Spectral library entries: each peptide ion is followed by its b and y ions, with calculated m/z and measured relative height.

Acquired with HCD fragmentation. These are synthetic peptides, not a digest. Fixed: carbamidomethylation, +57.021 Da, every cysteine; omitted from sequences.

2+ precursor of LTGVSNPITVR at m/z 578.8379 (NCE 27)
175.119 80 y1
215.139 579 b2
272.160 180 b3
274.187 50 y2
293.190 60 y5++
350.211 20 y6++
371.229 160 b4
375.235 140 y3
393.727 40 y7++
443.261 20 y8++
458.261 40 b5
471.772 50 y9++
488.319 40 y4
522.296 230 y10++
572.304 50 b6
585.372 799 y5
699.415 270 y6
786.447 999 y7
885.515 80 y8
942.537 739 y9
1043.584 110 y10

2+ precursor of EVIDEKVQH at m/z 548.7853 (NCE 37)
156.077 999 y1
229.118 829 b2
284.135 260 y2
320.674 90 y5++
342.202 20 b3
378.188 190 y6++
383.204 340 y3
434.730 210 y7++
457.229 40 b4
511.299 260 y4
640.341 320 y5
714.367 80 b6
755.368 769 y6
813.435 40 b7
868.452 430 y7

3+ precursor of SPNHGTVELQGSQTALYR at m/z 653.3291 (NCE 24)
175.119 128 y1
185.092 42 b2
338.182 170 y2
376.208 42 y6++
411.691 213 b8++
419.725 64 y7++
451.266 191 y3
468.233 340 b9++
512.265 213 y9++
522.303 234 y4
532.262 255 b10++
560.773 213 b11++
568.807 85 y10++
623.351 425 y5
693.331 170 b7
718.842 85 b14++
751.410 298 y6
822.374 595 b8
838.442 213 y7
895.463 999 y8
935.458 425 b9
1023.522 298 y9
1063.517 191 b10
1120.538 106 b11

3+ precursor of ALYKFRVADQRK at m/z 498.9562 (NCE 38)
147.113 170 y1
185.128 180 b2
303.214 80 y2
431.272 999 y3
510.291 559 y8++
574.338 539 y9++
617.337 100 y5
655.870 819 y10++
712.412 60 y11++
716.405 90 y6

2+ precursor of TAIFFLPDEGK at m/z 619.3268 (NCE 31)
173.092 559 b2
204.134 50 y2
286.176 370 b3
333.177 120 y3
433.245 60 b4
448.204 30 y4
476.742 20 y8++
545.257 999 y5
580.313 40 b5
658.341 350 y6
805.409 529 y7
952.477 589 y8
1065.562 120 y9
1136.599 10 y10

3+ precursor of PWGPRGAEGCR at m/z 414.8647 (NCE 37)
175.119 280 y1
284.139 60 b2
326.172 10 b6++
335.150 10 y2
341.161 20 b3
392.171 270 y3
426.212 10 b8++
451.717 70 y8++
480.227 799 y9++
521.214 80 y4
573.267 999 y10++
592.251 80 y5
649.272 500 y6

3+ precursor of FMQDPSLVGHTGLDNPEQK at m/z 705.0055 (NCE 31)
147.113 139 y1
275.171 202 y2
279.116 266 b2
404.214 13 y3
407.175 63 b3
501.267 316 y4
522.202 76 b4
569.778 38 y10++
598.289 114 y11++
607.287 13 b11++
615.310 291 y5
647.823 101 y12++
704.365 89 y13++
730.337 101 y6
747.881 114 y14++
796.407 999 y15++
819.371 13 b7
853.921 215 y16++
900.442 266 y8
917.950 152 y17++
918.439 152 b8
975.460 38 b9
983.470 101 y18++
1001.490 202 y9
1138.549 89 y10
1195.570 303 y11
1294.639 114 y12
1591.807 25 y15

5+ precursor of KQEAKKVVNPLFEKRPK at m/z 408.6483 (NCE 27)
147.113 128 y1
244.166 53 y2
257.161 11 b2
264.684 85 y4++
329.206 32 y5++
338.875 521 y8+++
342.542 21 b9+++
357.219 21 b6++
374.893 128 b10+++
386.203 53 b3
400.267 85 y3
402.740 999 y6++
406.753 42 b7++
456.287 276 b8++
459.282 308 y7++
485.633 32 y12+++
507.808 999 y8++
513.309 287 b9++
528.362 170 y4
547.323 42 b14+++
561.835 42 b10++
564.830 42 y9++
614.364 11 y10++
618.377 21 b11++
657.404 106 y5
804.473 138 y6
917.557 21 y7